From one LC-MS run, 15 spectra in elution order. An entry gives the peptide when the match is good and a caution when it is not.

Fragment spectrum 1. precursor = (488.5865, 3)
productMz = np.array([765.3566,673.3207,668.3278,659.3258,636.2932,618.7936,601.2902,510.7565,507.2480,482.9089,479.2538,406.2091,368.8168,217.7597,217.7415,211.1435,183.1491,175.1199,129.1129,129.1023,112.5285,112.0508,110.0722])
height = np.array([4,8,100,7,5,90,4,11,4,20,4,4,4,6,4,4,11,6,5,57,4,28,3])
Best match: KVTDRVEETSGSR
Confidence: 99%
Calculated monoisotopic mass: 1462.7376 Da | Intensity explained: 66% | Organism: Mus musculus | Precursor neutral mass: 1462.738 Da
Marked peaks:
y1 175.1199
y4 406.2091
y5 507.2480
y6 636.2932
y9^2 510.7565
y11^2 618.7936
y12^2 668.3278
b8^2 479.2538
y12-H2O^2 659.3258
b2-NH3 211.1435
p-NH3^3 482.9089
Imm-R 129.1129

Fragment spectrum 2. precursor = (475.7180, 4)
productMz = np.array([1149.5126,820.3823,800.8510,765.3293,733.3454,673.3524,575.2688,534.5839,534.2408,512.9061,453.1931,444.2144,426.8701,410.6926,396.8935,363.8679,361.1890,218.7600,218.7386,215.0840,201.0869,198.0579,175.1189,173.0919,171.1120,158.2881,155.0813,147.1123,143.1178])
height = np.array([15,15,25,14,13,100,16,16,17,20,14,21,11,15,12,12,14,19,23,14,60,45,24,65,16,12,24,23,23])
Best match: AEVAAGDHPTDAEM[Oxidation]KGER
Confidence: 70%
Alternative assignments: AEVAAGDHP[Oxidation]TDAEMKGER - 20%
The site of the modification is ambiguous.
Organism: Mus musculus | Precursor neutral mass: 1898.843 Da
Marked peaks under the best match:
y1 175.1189
y3 361.1890
y10 1149.5126
y10^2 575.2688
y15^2 800.8510
y15^3 534.2408
b2 201.0869
b8-H2O 733.3454
a2 173.0919
y15^3 13C 534.5839

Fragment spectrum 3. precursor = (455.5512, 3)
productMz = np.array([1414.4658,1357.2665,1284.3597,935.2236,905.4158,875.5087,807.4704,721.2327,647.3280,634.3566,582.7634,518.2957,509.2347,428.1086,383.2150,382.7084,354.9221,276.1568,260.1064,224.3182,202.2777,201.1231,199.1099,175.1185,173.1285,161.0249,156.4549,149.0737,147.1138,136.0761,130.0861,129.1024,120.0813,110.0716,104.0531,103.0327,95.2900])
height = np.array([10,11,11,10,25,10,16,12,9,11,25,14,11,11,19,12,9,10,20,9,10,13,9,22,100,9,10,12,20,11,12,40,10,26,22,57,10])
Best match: SIMQEEEKNEK
Confidence: 99%
Calculated monoisotopic mass: 1363.6289 Da | Intensity explained: 44% | Organism: Mus musculus | Precursor neutral mass: 1363.632 Da
Marked peaks:
y1 147.1138
y2 276.1568
y4 518.2957
y5 647.3280
y7 905.4158
y9^2 582.7634
b2 201.1231
y1-H2O 129.1024
y1-NH3 130.0861
a2 173.1285
Imm-M 104.0531

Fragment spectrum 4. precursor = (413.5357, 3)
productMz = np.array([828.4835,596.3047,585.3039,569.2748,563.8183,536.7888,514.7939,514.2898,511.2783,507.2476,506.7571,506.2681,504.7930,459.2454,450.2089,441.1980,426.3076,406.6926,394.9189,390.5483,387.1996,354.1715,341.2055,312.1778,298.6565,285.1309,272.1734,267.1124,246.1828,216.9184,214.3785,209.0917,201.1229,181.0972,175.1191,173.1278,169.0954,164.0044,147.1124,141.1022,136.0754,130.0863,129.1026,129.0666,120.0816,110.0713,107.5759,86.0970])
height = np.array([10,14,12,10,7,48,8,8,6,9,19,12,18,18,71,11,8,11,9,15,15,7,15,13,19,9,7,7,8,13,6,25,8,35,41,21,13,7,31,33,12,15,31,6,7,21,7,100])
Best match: EPISSEHFHR
Confidence: 99%
Calculated monoisotopic mass: 1237.5840 Da | Intensity explained: 46% | Organism: Mus musculus | Precursor neutral mass: 1237.585 Da
Marked peaks:
y1 175.1191
y2 312.1778
y3 459.2454
y4 596.3047
y4^2 298.6565
y6^2 406.6926
y7^2 450.2089
y5-H2O^2 354.1715
b2-H2O 209.0917
int(IS-CO) 173.1278
int(IS) 201.1229
int(EH) 267.1124
int(HF) 285.1309
Imm-L/I 86.0970
Imm-H 110.0713
Imm-F 120.0816

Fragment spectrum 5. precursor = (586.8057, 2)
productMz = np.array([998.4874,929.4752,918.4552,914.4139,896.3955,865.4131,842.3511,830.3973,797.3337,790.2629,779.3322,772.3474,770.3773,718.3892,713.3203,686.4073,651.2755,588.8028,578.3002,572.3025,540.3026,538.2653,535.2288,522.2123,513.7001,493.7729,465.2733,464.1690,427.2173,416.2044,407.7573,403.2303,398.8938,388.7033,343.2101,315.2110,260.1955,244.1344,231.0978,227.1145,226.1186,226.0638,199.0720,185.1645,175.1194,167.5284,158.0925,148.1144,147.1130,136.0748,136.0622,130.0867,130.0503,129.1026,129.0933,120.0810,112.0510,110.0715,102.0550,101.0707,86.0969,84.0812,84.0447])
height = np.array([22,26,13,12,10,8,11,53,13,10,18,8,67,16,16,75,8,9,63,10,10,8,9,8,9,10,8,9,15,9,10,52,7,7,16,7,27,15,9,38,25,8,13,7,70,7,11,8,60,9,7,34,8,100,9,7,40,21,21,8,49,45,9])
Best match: SRVPSAGDVER
Confidence: 90%
Calculated monoisotopic mass: 1171.5945 Da | Intensity explained: 36% | Organism: Mus musculus | Precursor neutral mass: 1171.597 Da
Marked peaks:
y1 175.1194
y3 403.2303
y8 830.3973
y9 929.4752
b2 244.1344
b3 343.2101
b8 770.3773
b10 998.4874
y1-NH3 158.0925
b2-NH3 227.1145
a3 315.2110
p-NH3^2 578.3002
Imm-E-H2O 84.0447
Imm-E 102.0550

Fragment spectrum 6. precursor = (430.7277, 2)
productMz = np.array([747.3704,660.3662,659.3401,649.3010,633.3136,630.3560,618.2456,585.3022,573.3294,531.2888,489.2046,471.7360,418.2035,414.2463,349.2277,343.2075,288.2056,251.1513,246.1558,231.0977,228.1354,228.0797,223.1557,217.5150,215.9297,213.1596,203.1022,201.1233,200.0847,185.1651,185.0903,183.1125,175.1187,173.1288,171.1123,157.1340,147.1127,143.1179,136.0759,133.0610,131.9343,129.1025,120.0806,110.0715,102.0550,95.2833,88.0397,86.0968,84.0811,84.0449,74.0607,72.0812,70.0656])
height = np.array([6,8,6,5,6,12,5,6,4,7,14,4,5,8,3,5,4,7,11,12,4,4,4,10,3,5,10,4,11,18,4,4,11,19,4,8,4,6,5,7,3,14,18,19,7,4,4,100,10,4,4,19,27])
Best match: TEVLGDAR
Confidence: 99%
Calculated monoisotopic mass: 859.4399 Da | Intensity explained: 40% | Organism: Mus musculus | Precursor neutral mass: 859.441 Da
Marked peaks:
y1 175.1187
y2 246.1558
y4 418.2035
y5 531.2888
y6 630.3560
b2 231.0977
a1 74.0607
a2 203.1022
Imm-V 72.0812
Imm-E-H2O 84.0449
Imm-L/I 86.0968
Imm-D 88.0397
Imm-E 102.0550

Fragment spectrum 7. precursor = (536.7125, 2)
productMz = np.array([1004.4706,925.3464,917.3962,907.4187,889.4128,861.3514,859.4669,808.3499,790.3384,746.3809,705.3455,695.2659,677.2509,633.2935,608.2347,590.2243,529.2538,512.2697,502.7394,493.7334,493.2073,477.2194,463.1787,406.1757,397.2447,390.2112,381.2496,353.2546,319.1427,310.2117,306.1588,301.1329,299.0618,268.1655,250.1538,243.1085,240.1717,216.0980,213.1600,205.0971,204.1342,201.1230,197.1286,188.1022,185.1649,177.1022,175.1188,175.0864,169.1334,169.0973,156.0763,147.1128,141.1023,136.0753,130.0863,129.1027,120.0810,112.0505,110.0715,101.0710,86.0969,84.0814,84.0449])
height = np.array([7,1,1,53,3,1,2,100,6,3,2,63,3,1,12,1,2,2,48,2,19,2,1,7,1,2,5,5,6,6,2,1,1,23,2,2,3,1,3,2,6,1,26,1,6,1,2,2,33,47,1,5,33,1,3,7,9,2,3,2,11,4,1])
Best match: FGEDM[Oxidation]PHSH
Confidence: 85%
Alternative assignments: another sequence or form - 15%
Calculated monoisotopic mass: 1071.4080 Da | Intensity explained: 4% | Organism: Mus musculus | Precursor neutral mass: 1071.410 Da
Marked peaks:
y1 156.0763
y2 243.1085
y4 477.2194
y8 925.3464
y8^2 463.1787
b2 205.0971
y8-CH4SO 861.3514
a2 177.1022
Imm-E-H2O 84.0449
Imm-H 110.0715
Imm-F 120.0810

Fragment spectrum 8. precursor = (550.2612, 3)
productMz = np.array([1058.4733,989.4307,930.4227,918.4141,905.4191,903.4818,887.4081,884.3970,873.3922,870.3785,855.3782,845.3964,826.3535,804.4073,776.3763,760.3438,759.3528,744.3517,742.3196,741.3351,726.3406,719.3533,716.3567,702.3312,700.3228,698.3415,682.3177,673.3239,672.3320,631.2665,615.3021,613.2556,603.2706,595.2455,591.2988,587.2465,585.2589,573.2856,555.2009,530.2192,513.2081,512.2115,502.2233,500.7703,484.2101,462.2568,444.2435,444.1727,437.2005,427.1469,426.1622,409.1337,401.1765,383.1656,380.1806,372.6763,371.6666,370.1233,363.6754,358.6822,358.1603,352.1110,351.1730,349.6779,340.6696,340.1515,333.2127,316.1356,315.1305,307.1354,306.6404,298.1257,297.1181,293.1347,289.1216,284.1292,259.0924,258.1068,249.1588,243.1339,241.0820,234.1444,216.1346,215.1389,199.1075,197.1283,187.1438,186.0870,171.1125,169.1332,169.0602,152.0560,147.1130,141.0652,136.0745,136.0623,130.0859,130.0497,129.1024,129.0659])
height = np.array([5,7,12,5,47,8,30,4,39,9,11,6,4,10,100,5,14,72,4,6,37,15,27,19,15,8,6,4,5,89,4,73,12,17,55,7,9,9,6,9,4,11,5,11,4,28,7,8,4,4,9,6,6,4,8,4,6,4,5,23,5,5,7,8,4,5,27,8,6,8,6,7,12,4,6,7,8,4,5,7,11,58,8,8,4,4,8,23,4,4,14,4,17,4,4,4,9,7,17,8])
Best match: EDRETLEGQEEVSK
Confidence: 99%
Calculated monoisotopic mass: 1647.7588 Da | Intensity explained: 78% | Organism: Mus musculus | Precursor neutral mass: 1647.762 Da
Marked peaks:
y1 147.1130
y2 234.1444
y3 333.2127
y4 462.2568
y5 591.2988
y6 719.3533
y7 776.3763
y8 905.4191
b3 401.1765
b4 530.2192
b5 631.2665
b5^2 316.1356
b6 744.3517
b6^2 372.6763
b7 873.3922
b7^2 437.2005
b8 930.4227
b9 1058.4733
y1-H2O 129.1024
y1-NH3 130.0859
y2-H2O 216.1346
y4-H2O 444.2435
y5-H2O 573.2856
y6-NH3 702.3312
y6-H2O^2 351.1730
y7-NH3 759.3528
y7-NH3^2 380.1806
y8-H2O 887.4081
b3-H2O 383.1656
b4-H2O 512.2115
b5-H2O 613.2556
b5-H2O^2 307.1354
b6-H2O 726.3406
b6-H2O^2 363.6754
b7-H2O 855.3782
b10-H2O^2 585.2589
a4 502.2233
a5 603.2706
a6 716.3567
a7 845.3964
int(GQ) 186.0870
int(TL-CO) 187.1438
int(TL-H2O) 197.1283
int(TL) 215.1389
int(EE-H2O) 241.0820
int(LE) 243.1339
int(QE) 258.1068
int(EE) 259.0924
int(EGQ-H2O) 297.1181
int(EGQ) 315.1305
int(EEV-H2O) 340.1515
int(EEV) 358.1603
int(EGQE) 444.1727
b4-H2O 13C 513.2081
y7-NH3 13C 760.3438

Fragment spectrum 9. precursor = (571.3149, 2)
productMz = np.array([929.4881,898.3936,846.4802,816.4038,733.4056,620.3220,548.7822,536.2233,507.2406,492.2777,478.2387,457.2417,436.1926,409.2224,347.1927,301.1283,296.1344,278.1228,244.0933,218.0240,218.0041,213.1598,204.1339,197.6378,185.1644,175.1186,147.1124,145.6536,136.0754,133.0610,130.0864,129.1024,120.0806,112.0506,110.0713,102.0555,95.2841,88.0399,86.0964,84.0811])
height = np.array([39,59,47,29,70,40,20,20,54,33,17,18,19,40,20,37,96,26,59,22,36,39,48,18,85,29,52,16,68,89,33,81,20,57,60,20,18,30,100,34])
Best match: ASHILISTDGK
Confidence: 99%
Calculated monoisotopic mass: 1140.6139 Da | Intensity explained: 47% | Organism: Mus musculus | Precursor neutral mass: 1140.615 Da
Marked peaks:
y1 147.1124
y2 204.1339
y5 507.2406
y6 620.3220
y7 733.4056
y9^2 492.2777
b3 296.1344
b4 409.2224
y1-H2O 129.1024
y1-NH3 130.0864
b3-H2O 278.1228
Imm-K-NH3 84.0811
Imm-L/I 86.0964
Imm-D 88.0399
Imm-H 110.0713

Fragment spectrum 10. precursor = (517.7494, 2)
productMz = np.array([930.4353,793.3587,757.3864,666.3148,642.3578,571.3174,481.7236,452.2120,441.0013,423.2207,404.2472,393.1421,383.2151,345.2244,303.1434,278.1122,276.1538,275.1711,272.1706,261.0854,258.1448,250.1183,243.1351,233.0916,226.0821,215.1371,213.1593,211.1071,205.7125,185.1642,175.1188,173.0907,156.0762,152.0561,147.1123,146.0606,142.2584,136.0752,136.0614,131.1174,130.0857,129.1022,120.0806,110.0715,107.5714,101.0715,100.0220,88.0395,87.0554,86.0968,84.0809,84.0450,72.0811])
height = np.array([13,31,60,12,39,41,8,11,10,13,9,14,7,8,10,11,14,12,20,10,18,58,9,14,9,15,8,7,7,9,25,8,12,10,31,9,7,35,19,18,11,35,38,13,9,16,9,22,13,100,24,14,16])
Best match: NYDAPEAVR
Confidence: 99%
Calculated monoisotopic mass: 1033.4829 Da | Intensity explained: 38% | Organism: Mus musculus | Precursor neutral mass: 1033.484 Da
Marked peaks:
y1 175.1188
y3 345.2244
y5 571.3174
y6 642.3578
y7 757.3864
b2 278.1122
b3 393.1421
y8-NH3^2 452.2120
b2-NH3 261.0854
a1 87.0554
a2 250.1183
Imm-V 72.0811
Imm-E-H2O 84.0450
Imm-D 88.0395
Imm-Y 136.0752

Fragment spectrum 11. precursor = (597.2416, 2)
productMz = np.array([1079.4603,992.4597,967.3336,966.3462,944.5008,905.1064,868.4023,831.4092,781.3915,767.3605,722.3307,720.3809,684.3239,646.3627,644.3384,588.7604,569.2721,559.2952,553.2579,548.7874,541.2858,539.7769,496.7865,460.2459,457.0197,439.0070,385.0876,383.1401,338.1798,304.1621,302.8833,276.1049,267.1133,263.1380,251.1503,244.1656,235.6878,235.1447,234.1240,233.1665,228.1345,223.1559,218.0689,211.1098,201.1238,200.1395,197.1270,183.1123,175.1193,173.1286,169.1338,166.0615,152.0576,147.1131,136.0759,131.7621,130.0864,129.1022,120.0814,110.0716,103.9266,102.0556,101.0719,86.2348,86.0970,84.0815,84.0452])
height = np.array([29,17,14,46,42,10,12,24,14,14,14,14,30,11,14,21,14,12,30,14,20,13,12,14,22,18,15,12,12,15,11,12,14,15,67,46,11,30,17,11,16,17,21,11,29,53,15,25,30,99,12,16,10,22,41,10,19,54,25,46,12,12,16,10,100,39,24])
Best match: NLGEDMDDER
Confidence: 90%
Calculated monoisotopic mass: 1192.4666 Da | Intensity explained: 20% | Organism: Mus musculus | Precursor neutral mass: 1192.469 Da
Marked peaks:
y1 175.1193
y2 304.1621
y8 966.3462
b2 228.1345
b2-NH3 211.1098
a2 200.1395
Imm-E-H2O 84.0452
Imm-L/I 86.0970
Imm-E 102.0556
y8 13C 967.3336

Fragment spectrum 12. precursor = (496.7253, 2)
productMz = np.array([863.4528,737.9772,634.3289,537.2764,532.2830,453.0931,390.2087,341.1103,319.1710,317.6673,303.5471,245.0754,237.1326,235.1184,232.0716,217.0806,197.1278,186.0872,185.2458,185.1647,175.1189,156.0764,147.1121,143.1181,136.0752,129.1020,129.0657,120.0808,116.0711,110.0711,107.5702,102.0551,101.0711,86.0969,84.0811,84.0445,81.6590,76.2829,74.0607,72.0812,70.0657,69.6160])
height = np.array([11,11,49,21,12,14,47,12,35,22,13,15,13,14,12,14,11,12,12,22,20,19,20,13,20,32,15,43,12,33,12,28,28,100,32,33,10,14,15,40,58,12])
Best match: EDNPFAGSR
Confidence: 99%
Calculated monoisotopic mass: 991.4359 Da | Intensity explained: 40% | Organism: Mus musculus | Precursor neutral mass: 991.436 Da
Marked peaks:
y1 175.1189
y3 319.1710
y4 390.2087
y5 537.2764
y6 634.3289
y6^2 317.6673
b2 245.0754
b3-H2O 341.1103
a1 102.0551
a2 217.0806
Imm-P 70.0657
Imm-E-H2O 84.0445
Imm-F 120.0808

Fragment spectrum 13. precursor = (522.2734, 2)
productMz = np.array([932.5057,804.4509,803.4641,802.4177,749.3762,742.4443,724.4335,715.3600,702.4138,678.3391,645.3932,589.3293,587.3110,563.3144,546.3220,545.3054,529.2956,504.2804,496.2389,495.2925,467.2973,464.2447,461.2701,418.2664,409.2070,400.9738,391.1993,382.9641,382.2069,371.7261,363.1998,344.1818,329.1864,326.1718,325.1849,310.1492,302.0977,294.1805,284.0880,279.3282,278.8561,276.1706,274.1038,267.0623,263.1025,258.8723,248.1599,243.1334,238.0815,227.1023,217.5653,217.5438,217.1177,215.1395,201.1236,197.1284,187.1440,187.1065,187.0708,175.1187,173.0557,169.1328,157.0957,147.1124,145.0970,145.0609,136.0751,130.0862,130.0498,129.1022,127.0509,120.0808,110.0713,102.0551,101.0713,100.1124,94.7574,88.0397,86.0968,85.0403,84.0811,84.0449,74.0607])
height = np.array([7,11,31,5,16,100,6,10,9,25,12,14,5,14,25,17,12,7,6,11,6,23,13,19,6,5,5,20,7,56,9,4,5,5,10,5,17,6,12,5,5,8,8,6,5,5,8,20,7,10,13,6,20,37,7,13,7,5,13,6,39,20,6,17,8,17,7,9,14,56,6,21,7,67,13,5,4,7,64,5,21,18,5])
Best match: DGEPVQGLTK
Confidence: 99%
Calculated monoisotopic mass: 1042.5295 Da | Intensity explained: 52% | Organism: Mus musculus | Precursor neutral mass: 1042.532 Da
Marked peaks:
y1 147.1124
y2 248.1599
y4 418.2664
y5 546.3220
y6 645.3932
y7 742.4443
y7^2 371.7261
b2 173.0557
b3 302.0977
y1-H2O 129.1022
y1-NH3 130.0862
y5-NH3 529.2956
y7-H2O 724.4335
b3-H2O 284.0880
a1 88.0397
a2 145.0609
a3 274.1038
int(PVQ) 325.1849
int(EPV) 326.1718
int(PVQG) 382.2069
int(PVQGL) 495.2925
Imm-T 74.0607
Imm-E-H2O 84.0449
Imm-K-NH3 84.0811
Imm-L/I 86.0968
Imm-Q 101.0713
Imm-E 102.0551

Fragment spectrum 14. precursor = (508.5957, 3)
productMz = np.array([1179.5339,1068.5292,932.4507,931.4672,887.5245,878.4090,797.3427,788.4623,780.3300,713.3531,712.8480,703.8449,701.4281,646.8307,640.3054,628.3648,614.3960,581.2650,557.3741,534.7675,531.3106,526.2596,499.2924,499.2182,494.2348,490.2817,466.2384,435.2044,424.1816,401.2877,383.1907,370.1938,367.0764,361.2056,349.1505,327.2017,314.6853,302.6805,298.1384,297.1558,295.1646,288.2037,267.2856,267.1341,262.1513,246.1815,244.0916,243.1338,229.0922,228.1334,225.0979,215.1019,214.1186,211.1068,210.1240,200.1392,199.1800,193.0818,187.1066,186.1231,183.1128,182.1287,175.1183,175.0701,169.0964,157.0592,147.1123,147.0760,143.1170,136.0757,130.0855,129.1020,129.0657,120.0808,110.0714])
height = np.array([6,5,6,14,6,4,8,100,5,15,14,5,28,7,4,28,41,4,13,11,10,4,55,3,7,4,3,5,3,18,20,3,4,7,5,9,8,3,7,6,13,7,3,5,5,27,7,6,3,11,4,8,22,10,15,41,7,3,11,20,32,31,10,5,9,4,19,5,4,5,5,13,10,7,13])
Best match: VDQLHSSEPGIDVK
Confidence: 99%
Calculated monoisotopic mass: 1522.7627 Da | Intensity explained: 29% | Organism: Mus musculus | Precursor neutral mass: 1522.765 Da
Marked peaks:
y1 147.1123
y2 246.1815
y3 361.2056
y5 531.3106
y6 628.3648
y6^2 314.6853
y9 931.4672
y9^2 466.2384
y10 1068.5292
y10^2 534.7675
y13^2 712.8480
b2 215.1019
b5^2 297.1558
y1-H2O 129.1020
y1-NH3 130.0855
y10-NH3^2 526.2596
y12-NH3^2 646.8307
y13-H2O^2 703.8449
a2 187.1066
int(PGID) 383.1907
int(DQLH) 494.2348
Imm-H 110.0714
y13^2 13C 713.3531
Probable co-eluting peptide: QVSSGGVLLR, 2+, precursor 508.30. Ions: y1 175.1183, b2 228.1334, y2 288.2037, y3 401.2877, y5 557.3741, y6 614.3960, y7 701.4281, y8 788.4623, y9 887.5245

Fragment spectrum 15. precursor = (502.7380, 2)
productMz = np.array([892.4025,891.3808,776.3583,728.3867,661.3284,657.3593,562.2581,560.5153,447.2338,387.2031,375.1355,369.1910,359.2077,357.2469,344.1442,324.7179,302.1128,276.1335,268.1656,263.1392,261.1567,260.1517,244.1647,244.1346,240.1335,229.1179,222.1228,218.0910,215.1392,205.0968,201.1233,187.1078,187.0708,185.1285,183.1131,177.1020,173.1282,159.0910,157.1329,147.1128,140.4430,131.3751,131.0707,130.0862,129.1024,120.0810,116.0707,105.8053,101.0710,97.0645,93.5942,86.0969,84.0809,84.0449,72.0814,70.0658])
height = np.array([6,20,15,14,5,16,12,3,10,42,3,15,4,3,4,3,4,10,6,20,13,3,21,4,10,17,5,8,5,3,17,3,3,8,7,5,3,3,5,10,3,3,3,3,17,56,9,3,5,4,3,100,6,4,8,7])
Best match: IDDVDWNK
Confidence: 99%
Calculated monoisotopic mass: 1003.4611 Da | Intensity explained: 43% | Organism: Mus musculus | Precursor neutral mass: 1003.461 Da
Marked peaks:
y1 147.1128
y2 261.1567
y3 447.2338
y4 562.2581
y5 661.3284
y6 776.3583
y7 891.3808
b2 229.1179
b3 344.1442
y1-H2O 129.1024
y1-NH3 130.0862
a2 201.1233
Imm-V 72.0814
Imm-K-NH3 84.0809
Imm-L/I 86.0969
Imm-W 159.0910

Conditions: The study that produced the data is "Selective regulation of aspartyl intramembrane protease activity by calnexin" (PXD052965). Sample from Mus musculus. The study characterises the in vivo interactome of the testis-specific intramembrane protease SPPL2c. SPPL2c complexes were immunoprecipitated with anti-SPPL2c beads from testis lysates of wild type and SPPL2c-deficient mice and analysed by label-free LC-MS/MS to find co-purified partners. Testis lysed in 0.5% DDM, anti-SPPL2c sepharose immunoprecipitation, on-bead trypsin then Lys-C digestion, C18 desalting; nanoLC (120 min gradient) on Q Exactive HF, DDA Top10; Progenesis QIP label-free quantification. Sample details: material: testis; treatment: immunoprecipitation with anti-SPPL2c beads; extract: 0.5% DDM lysate, on-bead tryptic digest. The peptides come from proteins digested with trypsin. Measurements were performed with Q Exactive HF as the instrument.